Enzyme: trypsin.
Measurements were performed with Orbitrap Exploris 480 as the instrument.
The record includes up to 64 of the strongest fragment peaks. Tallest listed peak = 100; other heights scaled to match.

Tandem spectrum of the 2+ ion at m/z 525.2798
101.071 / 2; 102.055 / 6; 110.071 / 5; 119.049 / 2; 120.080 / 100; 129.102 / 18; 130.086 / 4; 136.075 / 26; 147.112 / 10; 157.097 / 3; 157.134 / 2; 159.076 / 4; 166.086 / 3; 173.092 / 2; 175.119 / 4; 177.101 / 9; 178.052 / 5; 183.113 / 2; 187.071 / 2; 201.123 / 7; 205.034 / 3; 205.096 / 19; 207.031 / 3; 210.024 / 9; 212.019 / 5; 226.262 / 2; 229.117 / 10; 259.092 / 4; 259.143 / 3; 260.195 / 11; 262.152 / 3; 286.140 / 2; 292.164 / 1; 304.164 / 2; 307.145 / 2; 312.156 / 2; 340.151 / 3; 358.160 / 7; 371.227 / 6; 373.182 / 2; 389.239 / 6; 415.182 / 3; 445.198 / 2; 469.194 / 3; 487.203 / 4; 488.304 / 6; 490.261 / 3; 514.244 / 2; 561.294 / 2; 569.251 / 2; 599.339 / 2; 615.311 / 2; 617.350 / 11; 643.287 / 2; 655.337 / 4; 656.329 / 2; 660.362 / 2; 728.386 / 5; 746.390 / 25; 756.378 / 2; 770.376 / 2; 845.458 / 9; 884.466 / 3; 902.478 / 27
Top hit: FGVEEVELK (confidence 99%)
Formula: C48H76N10O16 | Cleavages seen: 8 of 8 | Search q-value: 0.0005 | Residues whose order the peaks leave open: none
Fragment ions: {"immonium F": 120.08, "y8": 902.48, "y6": 746.39, "b2": 205.10, "y1-H2O": 129.10, "y2": 260.20, "y5": 617.35, "y1": 147.11, "internal VE": 229.12, "a2": 177.10, "y7": 845.46, "internal VEE": 358.16, "internal VE-CO": 201.12, "y3": 389.24, "y4": 488.30, "y3-H2O": 371.23, "immonium E": 102.06, "y6-H2O": 728.39, "internal EEVE": 487.20, "internal EE": 259.09, "y1-NH3": 130.09, "internal VEE-H2O": 340.15, "internal GVEE": 415.18, "internal GV": 157.10, "y8-H2O": 884.47, "y5-H2O": 599.34, "b3": 304.16, "internal GVE": 286.14}